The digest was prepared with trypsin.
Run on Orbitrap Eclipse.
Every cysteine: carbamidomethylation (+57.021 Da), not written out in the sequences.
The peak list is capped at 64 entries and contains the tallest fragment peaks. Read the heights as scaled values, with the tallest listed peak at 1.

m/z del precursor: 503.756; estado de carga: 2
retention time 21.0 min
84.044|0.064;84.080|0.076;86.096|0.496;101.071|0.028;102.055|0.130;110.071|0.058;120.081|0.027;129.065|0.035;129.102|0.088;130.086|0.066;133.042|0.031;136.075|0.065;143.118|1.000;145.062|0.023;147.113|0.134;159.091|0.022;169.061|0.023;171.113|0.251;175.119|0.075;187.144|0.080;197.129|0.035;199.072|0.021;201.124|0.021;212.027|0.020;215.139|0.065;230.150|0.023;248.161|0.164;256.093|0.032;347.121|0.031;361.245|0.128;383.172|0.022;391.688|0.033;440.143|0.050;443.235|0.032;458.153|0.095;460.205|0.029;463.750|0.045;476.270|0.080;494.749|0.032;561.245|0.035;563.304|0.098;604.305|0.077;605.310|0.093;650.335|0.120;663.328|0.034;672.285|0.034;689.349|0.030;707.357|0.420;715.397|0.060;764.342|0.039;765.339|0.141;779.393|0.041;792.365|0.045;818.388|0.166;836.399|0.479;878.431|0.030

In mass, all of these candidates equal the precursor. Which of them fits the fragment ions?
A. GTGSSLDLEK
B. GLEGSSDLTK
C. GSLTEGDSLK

B = GLEGSSDLTK. Matches among the b and y ions: 1 for A, 9 for B and 2 for C.

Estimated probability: 99%
Fragment annotation:
mz,ion
147.113,y1
248.161,y2
361.245,y3
476.270,y4
563.304,y5
650.335,y6
707.357,y7
836.399,y8
171.113,b2
129.102,y1-18
130.086,y1-17
230.150,y2-18
689.349,y7-18
818.388,y8-18
143.118,a2
494.749,precursor-18^2
145.062,internal GS
187.144,internal LT-28
197.129,internal LT-18
215.139,internal LT
347.121,internal GSSD
84.044,imm E-18
84.080,imm K-17
86.096,imm L/I
102.055,imm E